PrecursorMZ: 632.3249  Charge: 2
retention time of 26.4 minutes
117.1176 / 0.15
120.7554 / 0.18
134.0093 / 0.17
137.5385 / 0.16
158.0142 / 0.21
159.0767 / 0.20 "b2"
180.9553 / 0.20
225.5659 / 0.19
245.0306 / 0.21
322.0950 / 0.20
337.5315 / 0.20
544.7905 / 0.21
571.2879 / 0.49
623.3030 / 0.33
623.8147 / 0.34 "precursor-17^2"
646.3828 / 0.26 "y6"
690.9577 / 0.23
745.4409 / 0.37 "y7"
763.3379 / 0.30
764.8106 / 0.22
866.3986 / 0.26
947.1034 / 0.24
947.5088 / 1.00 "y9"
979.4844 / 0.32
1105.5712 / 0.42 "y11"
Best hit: SASASDVTVDALK (fairly high)
PTMs: none; Explained intensity: 37%; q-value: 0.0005; Measured neutral mass: 1262.635 Da; Cleavage: one end was not made by the enzyme

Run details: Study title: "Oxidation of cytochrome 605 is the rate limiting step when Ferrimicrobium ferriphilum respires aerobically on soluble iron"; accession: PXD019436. Species: Ferrimicrobium acidiphilum DSM 19497. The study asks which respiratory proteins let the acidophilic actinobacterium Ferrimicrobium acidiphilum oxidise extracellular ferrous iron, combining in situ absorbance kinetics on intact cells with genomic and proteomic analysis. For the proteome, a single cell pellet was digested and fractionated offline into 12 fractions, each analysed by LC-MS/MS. Sample details: strain: DSM 19497; material: cells. Proteolytic enzyme: trypsin. Run on Orbitrap Fusion, fragmented with HCD.